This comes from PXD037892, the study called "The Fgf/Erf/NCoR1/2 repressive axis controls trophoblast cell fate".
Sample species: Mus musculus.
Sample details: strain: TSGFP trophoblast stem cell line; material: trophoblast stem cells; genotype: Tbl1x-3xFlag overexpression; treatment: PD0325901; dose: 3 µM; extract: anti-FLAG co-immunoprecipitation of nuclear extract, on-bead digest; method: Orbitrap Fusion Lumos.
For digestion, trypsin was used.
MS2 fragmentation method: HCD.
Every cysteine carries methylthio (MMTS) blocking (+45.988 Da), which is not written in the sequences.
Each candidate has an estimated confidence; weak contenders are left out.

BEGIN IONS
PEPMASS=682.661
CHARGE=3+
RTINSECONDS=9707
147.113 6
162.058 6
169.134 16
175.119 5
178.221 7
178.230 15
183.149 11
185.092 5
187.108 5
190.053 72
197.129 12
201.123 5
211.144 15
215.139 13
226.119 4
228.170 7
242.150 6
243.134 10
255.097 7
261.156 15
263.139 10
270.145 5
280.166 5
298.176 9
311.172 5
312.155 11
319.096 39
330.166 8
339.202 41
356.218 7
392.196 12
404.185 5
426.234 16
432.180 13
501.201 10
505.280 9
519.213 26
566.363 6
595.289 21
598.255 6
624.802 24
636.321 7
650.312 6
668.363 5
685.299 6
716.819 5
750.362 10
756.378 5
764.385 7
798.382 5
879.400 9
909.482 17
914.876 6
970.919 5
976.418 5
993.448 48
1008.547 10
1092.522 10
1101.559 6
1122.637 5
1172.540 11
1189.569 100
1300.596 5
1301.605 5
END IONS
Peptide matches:
1. [Acetyl]-M[Oxidation]ELSPLQPVNENMLMNK (prob. 99%)
Molecular formula: C86H144N22O29S3; Calculated monoisotopic mass: 2044.9632 Da; Intensity explained: 81%; Bonds covered: 14 of 16; From protein: DNA topoisomerase 2-alpha (Top2a, Q01320); Protein positions: 1-17; Taxon: Mus musculus
Identified fragments: 147.11 = y1, 261.16 = y2, 392.20 = y3, 505.28 = y4, 636.32 = y5, 750.36 = y6, 879.40 = y7, 993.45 = y8, 1092.52 = y9, 1189.57 = y10, 595.29 = y10 2+, 764.39 = y13 2+, 190.05 = b1, 319.10 = b2, 432.18 = b3, 519.21 = b4, 976.42 = y8-NH3, 1172.54 = y10-NH3, 1300.60 = y11-NH3, 650.31 = y11-H2O 2+, 255.10 = b2-CH4SO, 501.20 = b4-H2O, 598.26 = b5-H2O, 162.06 = a1, 404.19 = a3, 169.13 = PV-CO internal, 183.15 = PL-CO internal, 185.09 = SP internal, 197.13 = PV internal, 201.12 = LS internal, 211.14 = PL internal, 215.14 = EL-CO internal, 226.12 = QP internal, 242.15 = LQ internal, 243.13 = EL internal, 280.17 = LSP-H2O internal, 298.18 = LSP internal, 311.17 = PVN internal, 312.16 = ELS-H2O internal, 330.17 = ELS internal, 339.20 = PLQ internal, 426.23 = SPLQ internal, 685.30 = PVNENM internal, 1301.61 = y11-NH3 isotope